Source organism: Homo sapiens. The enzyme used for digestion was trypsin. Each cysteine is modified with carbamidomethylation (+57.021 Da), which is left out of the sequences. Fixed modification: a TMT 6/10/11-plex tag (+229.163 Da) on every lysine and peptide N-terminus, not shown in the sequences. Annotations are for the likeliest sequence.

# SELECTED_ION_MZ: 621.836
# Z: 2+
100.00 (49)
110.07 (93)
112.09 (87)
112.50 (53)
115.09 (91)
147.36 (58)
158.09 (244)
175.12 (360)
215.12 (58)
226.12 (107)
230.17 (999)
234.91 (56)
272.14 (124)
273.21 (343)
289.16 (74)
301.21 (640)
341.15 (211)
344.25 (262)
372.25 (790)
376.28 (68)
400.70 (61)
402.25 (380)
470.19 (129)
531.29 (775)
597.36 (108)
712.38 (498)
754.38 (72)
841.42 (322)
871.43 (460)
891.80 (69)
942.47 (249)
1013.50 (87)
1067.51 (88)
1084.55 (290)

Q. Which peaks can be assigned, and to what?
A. 112.09 (imm(R-NH3)), 158.09 (y1-NH3), 175.12 (y1), 215.12 (y2-NH3), 226.12 (internal PQ), 230.17 (intact tag), 272.14 (y3-NH3), 273.21 (a1), 289.16 (y3), 301.21 (b1), 341.15 (internal PQD), 344.25 (a2), 372.25 (b2), 402.25 (y4), 470.19 (internal PQDE), 531.29 (y5), 597.36 (b4), 712.38 (b5), 841.42 (b6), 871.43 (y8), 942.47 (y9)

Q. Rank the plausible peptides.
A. AAPQDELGGR
P(correct): 99%

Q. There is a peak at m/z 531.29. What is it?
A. At m/z 531.29: y5, corresponding to the last 5 residues (ELGGR), charge 1+.

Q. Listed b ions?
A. b1, b2, b4, b5 and b6.

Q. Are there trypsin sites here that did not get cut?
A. None present.